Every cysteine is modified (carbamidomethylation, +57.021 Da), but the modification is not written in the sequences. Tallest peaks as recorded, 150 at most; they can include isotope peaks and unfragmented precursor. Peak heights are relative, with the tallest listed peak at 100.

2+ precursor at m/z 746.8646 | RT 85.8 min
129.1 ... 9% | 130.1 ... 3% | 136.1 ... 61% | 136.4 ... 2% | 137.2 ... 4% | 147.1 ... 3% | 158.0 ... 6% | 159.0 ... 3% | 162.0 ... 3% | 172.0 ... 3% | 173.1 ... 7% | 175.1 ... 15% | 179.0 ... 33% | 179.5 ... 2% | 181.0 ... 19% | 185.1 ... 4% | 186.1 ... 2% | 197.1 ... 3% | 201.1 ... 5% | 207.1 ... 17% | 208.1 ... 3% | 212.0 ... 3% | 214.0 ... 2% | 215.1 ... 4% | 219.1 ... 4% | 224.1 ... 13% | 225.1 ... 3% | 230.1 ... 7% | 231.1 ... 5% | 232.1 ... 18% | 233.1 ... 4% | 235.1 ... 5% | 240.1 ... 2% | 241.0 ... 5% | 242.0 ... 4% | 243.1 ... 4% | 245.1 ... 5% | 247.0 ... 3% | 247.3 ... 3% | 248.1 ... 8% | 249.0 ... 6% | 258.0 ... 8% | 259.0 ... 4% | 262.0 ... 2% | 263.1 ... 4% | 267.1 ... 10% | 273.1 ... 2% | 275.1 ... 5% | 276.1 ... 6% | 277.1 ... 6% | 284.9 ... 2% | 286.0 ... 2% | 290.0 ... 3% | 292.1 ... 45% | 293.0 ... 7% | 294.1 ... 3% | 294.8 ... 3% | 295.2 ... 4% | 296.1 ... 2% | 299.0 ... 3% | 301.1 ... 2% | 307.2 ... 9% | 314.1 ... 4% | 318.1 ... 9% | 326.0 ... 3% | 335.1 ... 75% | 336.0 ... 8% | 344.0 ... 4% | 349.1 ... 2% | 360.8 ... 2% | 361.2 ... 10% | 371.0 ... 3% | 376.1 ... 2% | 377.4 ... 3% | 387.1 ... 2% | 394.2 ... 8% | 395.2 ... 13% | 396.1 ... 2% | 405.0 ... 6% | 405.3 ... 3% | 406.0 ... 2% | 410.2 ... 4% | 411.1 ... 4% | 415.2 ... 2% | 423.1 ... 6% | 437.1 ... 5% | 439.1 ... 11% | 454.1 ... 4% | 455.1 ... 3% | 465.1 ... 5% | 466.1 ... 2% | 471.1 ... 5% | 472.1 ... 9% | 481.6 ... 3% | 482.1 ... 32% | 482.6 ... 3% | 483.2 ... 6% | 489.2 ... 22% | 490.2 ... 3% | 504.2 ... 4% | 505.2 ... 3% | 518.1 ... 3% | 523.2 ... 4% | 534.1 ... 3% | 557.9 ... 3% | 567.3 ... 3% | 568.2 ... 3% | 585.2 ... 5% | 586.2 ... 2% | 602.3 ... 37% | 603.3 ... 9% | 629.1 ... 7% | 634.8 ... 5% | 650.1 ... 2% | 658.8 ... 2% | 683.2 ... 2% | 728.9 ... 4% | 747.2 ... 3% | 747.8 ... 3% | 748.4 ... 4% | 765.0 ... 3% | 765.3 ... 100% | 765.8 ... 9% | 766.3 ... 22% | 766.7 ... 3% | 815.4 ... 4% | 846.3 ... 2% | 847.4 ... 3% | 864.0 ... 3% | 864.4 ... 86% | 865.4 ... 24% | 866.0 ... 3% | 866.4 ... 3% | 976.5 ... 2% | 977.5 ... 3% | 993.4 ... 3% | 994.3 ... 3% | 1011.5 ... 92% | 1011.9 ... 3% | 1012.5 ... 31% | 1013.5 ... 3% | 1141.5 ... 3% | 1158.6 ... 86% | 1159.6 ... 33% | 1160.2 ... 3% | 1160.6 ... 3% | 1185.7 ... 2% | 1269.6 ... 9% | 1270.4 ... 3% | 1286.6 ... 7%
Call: (carb)-YQFFVYLQEGR - very likely, 90%
PTMs: carbamylation on the N-terminus; Chemical formula: C71H97N17O19; Error: -0.0 ppm; Share of listed intensity explained: 59%; Bonds covered: 10 of 10; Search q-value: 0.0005; Precursor neutral mass: 1491.715 Da; Residues the ladder does not order: none
Ions assigned: 175.1 y1, 232.1 y2, 361.2 y3, 489.2 y4, 602.3 y5, 765.3 y6, 864.4 y7, 1011.5 y8, 1158.6 y9, 1286.6 y10, 207.1 b1, 335.1 b2, 482.1 b3, 629.1 b4, 215.1 y2-NH3, 472.1 y4-NH3, 585.2 y5-NH3, 847.4 y7-NH3, 1141.5 y9-NH3, 1269.6 y10-NH3, 318.1 b2-NH3, 465.1 b3-NH3, 179.0 a1, 307.2 a2, 136.1 Y immonium, 490.2 y4 iso1, 586.2 y5-NH3 iso1, 603.3 y5 iso1, 865.4 y7 iso1, 1159.6 y9 iso1, 1270.4 y10-NH3 iso1

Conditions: Proteolysis: trypsin. The spectra were recorded with HCD fragmentation. The fragment scans are low resolution (about ±0.5 m/z).